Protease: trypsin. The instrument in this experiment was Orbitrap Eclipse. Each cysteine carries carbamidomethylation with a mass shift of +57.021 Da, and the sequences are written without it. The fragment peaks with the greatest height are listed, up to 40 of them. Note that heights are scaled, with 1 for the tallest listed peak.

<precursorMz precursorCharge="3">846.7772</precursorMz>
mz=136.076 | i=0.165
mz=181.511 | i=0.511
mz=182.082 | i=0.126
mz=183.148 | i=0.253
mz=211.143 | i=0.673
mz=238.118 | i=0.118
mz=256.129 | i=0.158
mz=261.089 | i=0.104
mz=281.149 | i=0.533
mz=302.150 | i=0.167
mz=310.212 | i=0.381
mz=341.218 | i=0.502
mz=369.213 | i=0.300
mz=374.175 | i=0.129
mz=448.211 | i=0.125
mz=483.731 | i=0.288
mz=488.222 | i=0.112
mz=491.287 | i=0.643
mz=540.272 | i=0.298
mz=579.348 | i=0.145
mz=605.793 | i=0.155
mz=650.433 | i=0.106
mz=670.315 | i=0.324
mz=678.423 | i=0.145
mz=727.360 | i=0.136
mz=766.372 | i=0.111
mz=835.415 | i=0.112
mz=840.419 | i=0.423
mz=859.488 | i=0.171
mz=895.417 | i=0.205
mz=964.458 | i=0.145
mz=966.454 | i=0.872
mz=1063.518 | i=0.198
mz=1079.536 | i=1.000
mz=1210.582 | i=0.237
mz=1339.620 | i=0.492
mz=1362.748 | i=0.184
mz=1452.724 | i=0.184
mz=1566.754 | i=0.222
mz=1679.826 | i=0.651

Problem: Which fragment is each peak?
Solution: 182.082 is y1 +Y; 281.149 is y2 +V; 491.287 is y4 +PI; 859.488 is y8; 766.372 is b7; 895.417 is b8 +E; 448.211 is b8^2+; 966.454 is b9 +A; 483.731 is b9^2+; 1079.536 is b10 +I; 540.272 is b10^2+; 1210.582 is b11 +M; 605.793 is b11^2+; 1339.620 is b12 +E; 670.315 is b12^2+; 1566.754 is b14 +LN; 1679.826 is b15 +L; 840.419 is b15^2+; 183.148 is internal LP-28; 211.143 is internal LP; 238.118 is internal PTG-18; 256.129 is internal PTG; 261.089 is internal ME; 310.212 is internal PIV; 341.218 is internal LNL; 369.213 is internal LPTG; 374.175 is internal IME; 579.348 is internal PTGIPI; 136.076 is imm Y

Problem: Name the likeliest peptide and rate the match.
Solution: HLEGLSEEAIMELNLPTGIPIVY
Reliability: confident, 99%

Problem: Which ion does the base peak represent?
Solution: Peak at m/z 1079.536, assigned b10: the first 10 residues (HLEGLSEEAI), charge 1+.

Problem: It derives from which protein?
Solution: Phosphoglycerate mutase 1 (PGAM1, P18669), residues 196 to 218.

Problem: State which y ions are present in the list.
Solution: y1, y2, y4 and y8.